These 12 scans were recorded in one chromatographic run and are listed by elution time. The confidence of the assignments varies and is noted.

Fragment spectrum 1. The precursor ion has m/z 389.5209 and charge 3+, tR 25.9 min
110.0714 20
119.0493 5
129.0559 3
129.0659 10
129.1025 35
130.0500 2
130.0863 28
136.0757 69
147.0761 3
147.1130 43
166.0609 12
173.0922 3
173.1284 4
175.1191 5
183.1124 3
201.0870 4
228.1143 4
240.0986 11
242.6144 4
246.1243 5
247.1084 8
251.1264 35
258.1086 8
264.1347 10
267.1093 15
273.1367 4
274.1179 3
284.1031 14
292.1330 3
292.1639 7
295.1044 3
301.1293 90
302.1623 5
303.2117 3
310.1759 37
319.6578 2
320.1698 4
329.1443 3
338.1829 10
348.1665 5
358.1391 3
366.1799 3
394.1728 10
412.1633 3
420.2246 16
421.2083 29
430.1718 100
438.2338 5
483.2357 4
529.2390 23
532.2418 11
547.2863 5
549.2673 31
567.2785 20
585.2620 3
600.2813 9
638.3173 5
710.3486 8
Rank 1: YHEVAEQYK
Confidence: 0.99
Theoretical neutral mass: 1165.5404 Da | Error: +0.4 ppm | Backbone bonds with an ion: 7 of 8 | Protein match: Protein disulfide-isomerase (A0A3Q7GX88) | Residues: 289-297
Fragment annotation: 147.1130 [y1] | 310.1759 [y2] | 438.2338 [y3] | 567.2785 [y4] | 638.3173 [y5] | 319.6578 [y5 2+] | 301.1293 [b2] | 430.1718 [b3] | 529.2390 [b4] | 600.2813 [b5] | 129.1025 [y1-H2O] | 130.0863 [y1-NH3] | 292.1639 [y2-H2O] | 147.0761 [y2-NH3 2+] | 420.2246 [y3-H2O] | 421.2083 [y3-NH3] | 549.2673 [y4-H2O] | 412.1633 [b3-H2O] | 273.1367 [a2] | 173.0922 [internal AE-CO] | 201.0870 [internal AE] | 240.0986 [internal EQ-H2O] | 258.1086 [internal EQ] | 267.1093 [internal HE] | 329.1443 [internal AEQ] | 348.1665 [internal HEV-H2O] | 366.1799 [internal HEV] | 110.0714 [imm. H] | 136.0757 [imm. Y]

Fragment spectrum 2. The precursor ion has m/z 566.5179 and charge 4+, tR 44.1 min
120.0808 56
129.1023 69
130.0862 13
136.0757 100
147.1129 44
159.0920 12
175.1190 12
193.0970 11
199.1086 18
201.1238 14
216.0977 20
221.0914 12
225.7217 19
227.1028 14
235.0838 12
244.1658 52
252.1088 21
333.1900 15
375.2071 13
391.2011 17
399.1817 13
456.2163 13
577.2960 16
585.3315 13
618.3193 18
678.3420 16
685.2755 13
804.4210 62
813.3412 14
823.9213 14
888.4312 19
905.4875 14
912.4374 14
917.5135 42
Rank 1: NHFGGDGQNTGNFITDRPSTK
Confidence: 0.90
Theoretical neutral mass: 2262.0414 Da | Error: +0.5 ppm | Backbone bonds with an ion: 8 of 20 | Protein match: Protein SPIRAL1-like 1 (LOC101265332, A0A3Q7GCB8) | Residues: 72-92
Fragment annotation: 147.1129 [y1] | 804.4210 [y7] | 917.5135 [y8] | 618.3193 [y11 2+] | 252.1088 [b2] | 399.1817 [b3] | 685.2755 [b7] | 813.3412 [b8] | 129.1023 [y1-H2O] | 130.0862 [y1-NH3] | 159.0920 [y3-H2O 2+] | 235.0838 [b2-NH3] | 375.2071 [internal NFI] | 120.0808 [imm. F]

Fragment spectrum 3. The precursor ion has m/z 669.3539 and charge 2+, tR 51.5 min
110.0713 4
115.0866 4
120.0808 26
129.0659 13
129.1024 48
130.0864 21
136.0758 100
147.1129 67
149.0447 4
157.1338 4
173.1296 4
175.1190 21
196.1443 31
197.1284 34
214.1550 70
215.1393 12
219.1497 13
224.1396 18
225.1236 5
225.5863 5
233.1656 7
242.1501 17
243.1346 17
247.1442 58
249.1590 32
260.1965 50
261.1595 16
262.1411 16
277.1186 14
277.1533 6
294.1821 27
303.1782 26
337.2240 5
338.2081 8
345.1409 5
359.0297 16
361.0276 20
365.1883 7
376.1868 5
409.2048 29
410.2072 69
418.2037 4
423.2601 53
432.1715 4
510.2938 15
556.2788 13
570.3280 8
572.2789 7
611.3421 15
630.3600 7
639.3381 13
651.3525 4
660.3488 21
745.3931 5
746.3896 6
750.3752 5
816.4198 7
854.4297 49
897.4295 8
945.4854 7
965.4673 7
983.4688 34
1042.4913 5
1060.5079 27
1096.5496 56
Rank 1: QILESQESYIK
Confidence: 0.99
Theoretical neutral mass: 1336.6874 Da | Error: +4.3 ppm | Backbone bonds with an ion: 8 of 10 | Protein match: isoleucine--tRNA ligase (LOC101253854, A0A3Q7IS42) | Residues: 1053-1063
Fragment annotation: 147.1129 [y1] | 260.1965 [y2] | 423.2601 [y3] | 510.2938 [y4] | 639.3381 [y5] | 854.4297 [y7] | 983.4688 [y8] | 1096.5496 [y9] | 242.1501 [b2] | 129.1024 [y1-H2O] | 130.0864 [y1-NH3] | 750.3752 [y6-NH3] | 965.4673 [y8-H2O] | 224.1396 [b2-H2O] | 225.1236 [b2-NH3] | 337.2240 [b3-H2O] | 338.2081 [b3-NH3] | 897.4295 [b8-H2O] | 1060.5079 [b9-H2O] | 214.1550 [a2] | 660.3488 [parent-H2O 2+] | 215.1393 [internal LE-CO] | 243.1346 [internal LE] | 249.1590 [internal YI-CO] | 277.1533 [internal YI] | 345.1409 [internal ESQ] | 432.1715 [internal SQES] | 136.0758 [imm. Y]

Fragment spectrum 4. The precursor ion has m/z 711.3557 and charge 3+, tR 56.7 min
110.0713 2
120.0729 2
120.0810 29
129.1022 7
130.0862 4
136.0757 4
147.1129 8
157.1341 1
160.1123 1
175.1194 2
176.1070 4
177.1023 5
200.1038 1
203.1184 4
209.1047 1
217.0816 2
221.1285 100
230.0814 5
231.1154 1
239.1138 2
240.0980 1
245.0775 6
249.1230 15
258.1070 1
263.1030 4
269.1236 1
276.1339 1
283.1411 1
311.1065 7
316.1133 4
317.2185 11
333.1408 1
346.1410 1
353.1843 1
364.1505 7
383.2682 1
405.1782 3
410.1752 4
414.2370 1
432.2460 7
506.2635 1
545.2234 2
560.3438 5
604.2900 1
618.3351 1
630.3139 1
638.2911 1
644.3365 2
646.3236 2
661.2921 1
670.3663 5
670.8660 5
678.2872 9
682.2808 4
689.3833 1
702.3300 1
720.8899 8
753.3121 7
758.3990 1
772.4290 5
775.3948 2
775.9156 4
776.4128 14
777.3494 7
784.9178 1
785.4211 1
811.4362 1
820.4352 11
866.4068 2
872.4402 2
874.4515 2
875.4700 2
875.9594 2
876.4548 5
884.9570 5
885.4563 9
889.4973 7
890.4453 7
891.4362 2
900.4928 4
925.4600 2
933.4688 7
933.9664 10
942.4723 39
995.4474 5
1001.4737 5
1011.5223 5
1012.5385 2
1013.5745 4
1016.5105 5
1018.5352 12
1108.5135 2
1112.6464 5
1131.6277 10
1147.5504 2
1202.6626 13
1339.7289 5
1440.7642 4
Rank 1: TFDEAQTHALELSEKDGLK
Confidence: 0.99
Theoretical neutral mass: 2131.0433 Da | Error: +0.9 ppm | Backbone bonds with an ion: 16 of 18 | Protein match: Threonine dehydratase 2 biosynthetic, chloroplastic (TD2, P25306) | Residues: 215-233
Fragment annotation: 147.1129 [y1] | 317.2185 [y3] | 432.2460 [y4] | 560.3438 [y5] | 689.3833 [y6] | 776.4128 [y7] | 889.4973 [y8] | 1018.5352 [y9] | 1131.6277 [y10] | 1202.6626 [y11] | 1339.7289 [y12] | 670.3663 [y12 2+] | 1440.7642 [y13] | 720.8899 [y13 2+] | 784.9178 [y14 2+] | 820.4352 [y15 2+] | 884.9570 [y16 2+] | 942.4723 [y17 2+] | 249.1230 [b2] | 364.1505 [b3] | 129.1022 [y1-H2O] | 130.0862 [y1-NH3] | 414.2370 [y4-H2O] | 758.3990 [y7-H2O] | 775.9156 [y14-H2O 2+] | 811.4362 [y15-H2O 2+] | 875.9594 [y16-H2O 2+] | 933.4688 [y17-H2O 2+] | 933.9664 [y17-NH3 2+] | 231.1154 [b2-H2O] | 346.1410 [b3-H2O] | 221.1285 [a2] | 200.1038 [internal AQ] | 209.1047 [internal HA] | 217.0816 [internal SE] | 239.1138 [internal TH] | 245.0775 [internal DE] | 263.1030 [internal FD] | 316.1133 [internal DEA] | 110.0713 [imm. H] | 120.0810 [imm. F] | 670.8660 [y12 2+ isotope] | 785.4211 [y14 2+ isotope] | 885.4563 [y16 2+ isotope]

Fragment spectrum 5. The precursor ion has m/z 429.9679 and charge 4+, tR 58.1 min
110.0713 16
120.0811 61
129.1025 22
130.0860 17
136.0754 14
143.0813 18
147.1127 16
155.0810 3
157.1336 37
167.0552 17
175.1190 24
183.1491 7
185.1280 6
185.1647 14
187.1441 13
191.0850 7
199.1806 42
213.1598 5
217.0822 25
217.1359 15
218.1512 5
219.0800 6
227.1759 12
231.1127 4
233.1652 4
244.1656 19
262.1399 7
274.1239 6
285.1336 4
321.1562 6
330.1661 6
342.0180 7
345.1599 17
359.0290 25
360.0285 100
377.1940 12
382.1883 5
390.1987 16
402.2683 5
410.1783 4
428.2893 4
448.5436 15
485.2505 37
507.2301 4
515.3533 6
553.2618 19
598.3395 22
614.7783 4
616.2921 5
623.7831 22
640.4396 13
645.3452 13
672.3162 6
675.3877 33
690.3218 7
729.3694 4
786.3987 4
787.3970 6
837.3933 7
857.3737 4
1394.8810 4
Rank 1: IIFPGGGTHFHYGADK
Confidence: 0.99
Theoretical neutral mass: 1715.8420 Da | Error: +0.3 ppm | Backbone bonds with an ion: 9 of 15 | Protein match: Methyltransferase (LOC104649397, A0A3Q7I7C2) | Residues: 182-197
Fragment annotation: 147.1127 [y1] | 262.1399 [y2] | 390.1987 [y4] | 553.2618 [y5] | 690.3218 [y6] | 837.3933 [y7] | 623.7831 [y12 2+] | 672.3162 [y13 2+] | 448.5436 [y13 3+] | 227.1759 [b2] | 129.1025 [y1-H2O] | 130.0860 [y1-NH3] | 614.7783 [y12-H2O 2+] | 199.1806 [a2] | 507.2301 [internal PGGGTH] | 110.0713 [imm. H] | 120.0811 [imm. F] | 136.0754 [imm. Y]

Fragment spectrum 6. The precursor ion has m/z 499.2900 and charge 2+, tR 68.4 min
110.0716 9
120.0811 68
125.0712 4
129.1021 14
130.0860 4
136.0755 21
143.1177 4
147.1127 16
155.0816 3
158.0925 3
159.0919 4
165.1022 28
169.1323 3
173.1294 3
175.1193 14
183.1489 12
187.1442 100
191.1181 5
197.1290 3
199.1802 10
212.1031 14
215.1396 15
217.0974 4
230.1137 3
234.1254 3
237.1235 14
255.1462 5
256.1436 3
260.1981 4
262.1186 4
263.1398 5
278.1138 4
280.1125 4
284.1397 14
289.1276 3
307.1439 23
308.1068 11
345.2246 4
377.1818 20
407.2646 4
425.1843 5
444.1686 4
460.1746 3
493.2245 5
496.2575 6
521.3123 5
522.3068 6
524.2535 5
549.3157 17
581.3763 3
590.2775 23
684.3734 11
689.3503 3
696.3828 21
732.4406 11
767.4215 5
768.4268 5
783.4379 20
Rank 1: TIVYNFIK
Confidence: 0.99
Theoretical neutral mass: 996.5644 Da | Error: +1.0 ppm | Backbone bonds with an ion: 6 of 7 | Protein match: anthranilate synthase (LOC101244841, A0A3Q7J3Y4) | Residues: 264-271
Fragment annotation: 147.1127 [y1] | 260.1981 [y2] | 407.2646 [y3] | 521.3123 [y4] | 684.3734 [y5] | 783.4379 [y6] | 215.1396 [b2] | 129.1021 [y1-H2O] | 130.0860 [y1-NH3] | 197.1290 [b2-H2O] | 187.1442 [a2] | 234.1254 [internal NF-CO] | 262.1186 [internal NF] | 263.1398 [internal VY] | 278.1138 [internal YN] | 377.1818 [internal VYN] | 425.1843 [internal YNF] | 524.2535 [internal VYNF] | 120.0811 [imm. F] | 136.0755 [imm. Y]
Probable co-eluting peptide: GATAFGFGIR/2 at m/z 498.77, with 175.1193 [y1] | 230.1137 [b3] | 345.2246 [y3] | 549.3157 [y5] | 696.3828 [y6] | 767.4215 [y7]

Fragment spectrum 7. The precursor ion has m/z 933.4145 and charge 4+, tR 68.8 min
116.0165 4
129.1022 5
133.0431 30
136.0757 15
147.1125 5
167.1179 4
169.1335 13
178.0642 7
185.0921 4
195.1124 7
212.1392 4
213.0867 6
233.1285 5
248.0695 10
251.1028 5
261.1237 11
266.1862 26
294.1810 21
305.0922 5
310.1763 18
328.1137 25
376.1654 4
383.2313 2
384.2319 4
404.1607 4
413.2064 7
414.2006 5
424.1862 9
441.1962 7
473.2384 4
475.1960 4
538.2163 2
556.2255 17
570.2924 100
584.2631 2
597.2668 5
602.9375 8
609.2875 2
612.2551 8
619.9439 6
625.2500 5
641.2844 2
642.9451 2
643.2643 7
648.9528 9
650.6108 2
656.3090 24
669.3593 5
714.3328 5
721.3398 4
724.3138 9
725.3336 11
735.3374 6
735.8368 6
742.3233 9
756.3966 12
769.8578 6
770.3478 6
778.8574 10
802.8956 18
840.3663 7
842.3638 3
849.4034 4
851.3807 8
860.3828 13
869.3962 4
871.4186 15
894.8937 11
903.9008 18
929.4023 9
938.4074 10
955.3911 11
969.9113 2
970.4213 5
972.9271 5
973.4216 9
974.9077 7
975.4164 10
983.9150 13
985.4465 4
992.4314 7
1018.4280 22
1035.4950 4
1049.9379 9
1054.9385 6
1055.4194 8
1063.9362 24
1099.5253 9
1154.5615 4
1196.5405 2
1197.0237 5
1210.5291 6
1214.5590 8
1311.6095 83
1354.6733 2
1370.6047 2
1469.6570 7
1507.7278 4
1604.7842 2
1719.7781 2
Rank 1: SC[Carbamidomethyl]GVAHIDDKGTEVSYSC[Carbamidomethyl]C[Carbamidomethyl]PPVPDDIDSVPYYK
Confidence: 0.99
Theoretical neutral mass: 3729.6273 Da | Error: +0.4 ppm | Backbone bonds with an ion: 26 of 32
Fragment annotation: 147.1125 [y1] | 310.1763 [y2] | 473.2384 [y3] | 570.2924 [y4] | 669.3593 [y5] | 756.3966 [y6] | 871.4186 [y7] | 1099.5253 [y9] | 1214.5590 [y10] | 1311.6095 [y11] | 656.3090 [y11 2+] | 1507.7278 [y13] | 1604.7842 [y14] | 802.8956 [y14 2+] | 248.0695 [b2] | 305.0922 [b3] | 404.1607 [b4] | 475.1960 [b5] | 612.2551 [b6] | 725.3336 [b7] | 840.3663 [b8] | 955.3911 [b9] | 1370.6047 [b13] | 1469.6570 [b14] | 735.3374 [b14 2+] | 778.8574 [b15 2+] | 1719.7781 [b16] | 860.3828 [b16 2+] | 903.9008 [b17 2+] | 602.9375 [b17 3+] | 983.9150 [b18 2+] | 1063.9362 [b19 2+] | 1210.5291 [b22 2+] | 992.4314 [b27 3+] | 129.1022 [y1-H2O] | 1196.5405 [y10-H2O] | 770.3478 [b15-NH3 2+] | 851.3807 [b16-H2O 2+] | 894.8937 [b17-H2O 2+] | 974.9077 [b18-H2O 2+] | 1054.9385 [b19-H2O 2+] | 1055.4194 [b19-NH3 2+] | 376.1654 [a4] | 584.2631 [a6] | 167.1179 [internal PP-CO] | 185.0921 [internal PD-CO] | 195.1124 [internal PP] | 213.0867 [internal PD] | 233.1285 [internal PY-CO] | 251.1028 [internal SY] | 261.1237 [internal PY] | 294.1810 [internal PPV] | 328.1137 [internal PDD] | 424.1862 [internal PYY] | 441.1962 [internal PDDI] | 556.2255 [internal PDDID] | 133.0431 [imm. C(cam)] | 136.0757 [imm. Y] | 735.8368 [b14 2+ isotope] | 975.4164 [b18-H2O 2+ isotope]

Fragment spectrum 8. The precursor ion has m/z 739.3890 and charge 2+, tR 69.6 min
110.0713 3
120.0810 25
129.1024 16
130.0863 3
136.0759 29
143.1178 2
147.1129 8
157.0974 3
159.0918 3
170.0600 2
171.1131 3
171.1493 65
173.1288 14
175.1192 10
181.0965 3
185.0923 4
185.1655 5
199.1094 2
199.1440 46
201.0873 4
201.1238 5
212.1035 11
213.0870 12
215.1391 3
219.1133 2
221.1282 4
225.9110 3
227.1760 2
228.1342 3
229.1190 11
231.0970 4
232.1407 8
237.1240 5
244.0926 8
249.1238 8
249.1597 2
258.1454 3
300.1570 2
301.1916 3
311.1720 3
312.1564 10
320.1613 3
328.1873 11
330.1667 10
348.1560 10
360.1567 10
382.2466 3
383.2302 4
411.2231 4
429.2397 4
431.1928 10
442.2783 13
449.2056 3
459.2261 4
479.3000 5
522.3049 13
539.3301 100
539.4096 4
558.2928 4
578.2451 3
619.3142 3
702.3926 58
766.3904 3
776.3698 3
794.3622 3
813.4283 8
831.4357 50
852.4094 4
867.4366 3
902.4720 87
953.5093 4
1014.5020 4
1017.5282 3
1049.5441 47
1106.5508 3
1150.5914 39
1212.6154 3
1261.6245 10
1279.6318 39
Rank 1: VVEKNPC[Carbamidomethyl]LEYVK
Confidence: 0.75
Fragment annotation: 147.1129 [y1] | 1150.5914 [y9] | 1279.6318 [y10] | 199.1440 [b2] | 328.1873 [b3] | 129.1024 [y1-H2O] | 130.0863 [y1-NH3] | 1261.6245 [y10-H2O] | 171.1493 [a2] | 136.0759 [imm. Y]

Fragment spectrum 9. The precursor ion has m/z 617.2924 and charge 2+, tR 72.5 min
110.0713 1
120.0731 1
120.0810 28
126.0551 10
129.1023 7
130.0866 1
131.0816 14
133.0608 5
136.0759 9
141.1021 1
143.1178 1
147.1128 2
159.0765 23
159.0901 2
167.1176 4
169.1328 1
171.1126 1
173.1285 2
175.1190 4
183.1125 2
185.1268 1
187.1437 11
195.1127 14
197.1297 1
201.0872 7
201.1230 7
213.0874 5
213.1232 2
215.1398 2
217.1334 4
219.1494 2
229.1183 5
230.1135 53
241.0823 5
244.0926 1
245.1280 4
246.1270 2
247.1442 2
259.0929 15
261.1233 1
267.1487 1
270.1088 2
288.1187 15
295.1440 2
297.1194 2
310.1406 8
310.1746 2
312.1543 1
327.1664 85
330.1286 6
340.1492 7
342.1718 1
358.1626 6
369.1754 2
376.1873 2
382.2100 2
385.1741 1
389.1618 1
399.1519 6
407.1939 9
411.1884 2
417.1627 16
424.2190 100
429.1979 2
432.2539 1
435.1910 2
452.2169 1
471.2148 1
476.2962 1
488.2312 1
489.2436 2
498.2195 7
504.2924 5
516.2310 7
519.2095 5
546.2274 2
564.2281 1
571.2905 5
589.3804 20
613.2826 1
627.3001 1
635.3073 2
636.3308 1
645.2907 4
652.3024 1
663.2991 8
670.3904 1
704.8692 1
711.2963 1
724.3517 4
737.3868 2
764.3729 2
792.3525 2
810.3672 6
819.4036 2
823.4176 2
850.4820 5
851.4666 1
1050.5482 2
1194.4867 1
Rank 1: SAEEVFFPPPN
Confidence: 0.99
Theoretical neutral mass: 1232.5714 Da | Error: -0.9 ppm | Backbone bonds with an ion: 9 of 10 | Protein match: Cupin type-1 domain-containing protein (LOC101264181, A0A3Q7JQU3) | Residues: 346-356
Fragment annotation: 133.0608 [y1] | 230.1135 [y2] | 327.1664 [y3] | 424.2190 [y4] | 571.2905 [y5] | 159.0765 [b2] | 288.1187 [b3] | 417.1627 [b4] | 516.2310 [b5] | 663.2991 [b6] | 810.3672 [b7] | 213.0874 [y2-NH3] | 310.1406 [y3-NH3] | 407.1939 [y4-NH3] | 270.1088 [b3-H2O] | 399.1519 [b4-H2O] | 498.2195 [b5-H2O] | 645.2907 [b6-H2O] | 792.3525 [b7-H2O] | 131.0816 [a2] | 635.3073 [a6] | 167.1176 [internal PP-CO] | 195.1127 [internal PP] | 201.0872 [internal AE] | 201.1230 [internal EV-CO] | 217.1334 [internal FP-CO] | 219.1494 [internal VF-CO] | 229.1183 [internal EV] | 241.0823 [internal EE-H2O] | 245.1280 [internal FP] | 247.1442 [internal VF] | 259.0929 [internal EE] | 267.1487 [internal FF-CO] | 295.1440 [internal FF] | 330.1286 [internal AEE] | 340.1492 [internal EEV-H2O] | 358.1626 [internal EEV] | 376.1873 [internal EVF] | 429.1979 [internal AEEV] | 120.0810 [imm. F]

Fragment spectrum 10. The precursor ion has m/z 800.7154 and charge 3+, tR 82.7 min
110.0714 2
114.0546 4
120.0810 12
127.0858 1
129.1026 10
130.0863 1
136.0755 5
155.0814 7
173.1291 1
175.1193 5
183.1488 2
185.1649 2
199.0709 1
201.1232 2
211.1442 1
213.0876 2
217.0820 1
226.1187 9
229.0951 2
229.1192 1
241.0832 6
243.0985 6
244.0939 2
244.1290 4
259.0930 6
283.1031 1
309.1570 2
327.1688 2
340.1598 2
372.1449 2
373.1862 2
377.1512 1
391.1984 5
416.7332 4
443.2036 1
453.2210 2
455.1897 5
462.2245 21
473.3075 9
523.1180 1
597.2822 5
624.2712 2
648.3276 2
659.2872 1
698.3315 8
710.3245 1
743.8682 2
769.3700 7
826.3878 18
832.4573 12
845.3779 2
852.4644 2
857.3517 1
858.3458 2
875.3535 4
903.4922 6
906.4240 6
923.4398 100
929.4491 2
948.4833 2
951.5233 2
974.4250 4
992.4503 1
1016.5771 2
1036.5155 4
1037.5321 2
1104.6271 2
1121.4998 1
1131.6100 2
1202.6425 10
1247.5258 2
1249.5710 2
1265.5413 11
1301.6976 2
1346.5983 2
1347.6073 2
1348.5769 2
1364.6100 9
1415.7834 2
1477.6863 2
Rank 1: DKFPGANDFGSEVIPGATSFGMR
Confidence: 0.99
Theoretical neutral mass: 2399.1216 Da | Error: +1.2 ppm | Backbone bonds with an ion: 12 of 22 | Protein match: Glucose-1-phosphate adenylyltransferase (LOC543968, A0A3Q7HGI8) | Residues: 316-338
Fragment annotation: 175.1193 [y1] | 597.2822 [y5] | 698.3315 [y6] | 769.3700 [y7] | 826.3878 [y8] | 923.4398 [y9] | 462.2245 [y9 2+] | 1036.5155 [y10] | 244.1290 [b2] | 391.1984 [b3] | 845.3779 [b8] | 992.4503 [b9] | 1265.5413 [b12] | 1364.6100 [b13] | 1477.6863 [b14] | 453.2210 [y9-H2O 2+] | 226.1187 [b2-H2O] | 114.0546 [b2-NH3 2+] | 373.1862 [b3-H2O] | 1247.5258 [b12-H2O] | 624.2712 [b12-H2O 2+] | 1346.5983 [b13-H2O] | 127.0858 [internal PG-CO] | 155.0814 [internal PG] | 183.1488 [internal IP-CO] | 199.0709 [internal SE-H2O] | 201.1232 [internal EV-CO] | 211.1442 [internal IP] | 217.0820 [internal SE] | 229.1192 [internal EV] | 327.1688 [internal PGAT] | 340.1598 [internal PGAN] | 455.1897 [internal PGAND] | 120.0810 [imm. F] | 1347.6073 [b13-H2O isotope]

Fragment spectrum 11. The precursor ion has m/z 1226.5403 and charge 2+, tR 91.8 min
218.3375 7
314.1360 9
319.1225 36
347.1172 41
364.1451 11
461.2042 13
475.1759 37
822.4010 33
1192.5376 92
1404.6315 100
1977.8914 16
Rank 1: C[Carbamidomethyl]WQPTDFLPDPASDGFDEQVK
Confidence: 0.90
Theoretical neutral mass: 2451.0689 Da | Error: -1.2 ppm | Backbone bonds with an ion: 5 of 20 | Protein match: Acyl-[acyl-carrier-protein] desaturase (LOC101250561, A0A3Q7IQC4) | Residues: 91-111
Fragment annotation: 822.4010 [y7] | 1192.5376 [y11] | 1404.6315 [y13] | 1977.8914 [y18] | 347.1172 [b2] | 475.1759 [b3] | 319.1225 [a2] | 314.1360 [internal PTD] | 461.2042 [internal PTDF]

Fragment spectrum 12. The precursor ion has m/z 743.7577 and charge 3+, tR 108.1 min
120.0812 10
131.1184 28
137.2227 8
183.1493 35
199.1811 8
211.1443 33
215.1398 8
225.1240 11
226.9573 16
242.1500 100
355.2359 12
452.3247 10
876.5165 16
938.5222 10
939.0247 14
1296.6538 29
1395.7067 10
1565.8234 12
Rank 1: LQIPIVGLVDSSMPLDIYKK
Confidence: 0.90
Theoretical neutral mass: 2228.2490 Da | Error: +1.0 ppm | Backbone bonds with an ion: 6 of 19
Fragment annotation: 876.5165 [y7] | 1296.6538 [y11] | 1395.7067 [y12] | 1565.8234 [y14] | 242.1500 [b2] | 355.2359 [b3] | 225.1240 [b2-NH3] | 183.1493 [internal IP-CO] | 211.1443 [internal IP]

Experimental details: The sample comes from Solanum lycopersicum. Conditions of this sample: strain: Micro-Tom; material: stamens from 10 mm floral buds. Proteolysis: trypsin. Measured on Q Exactive.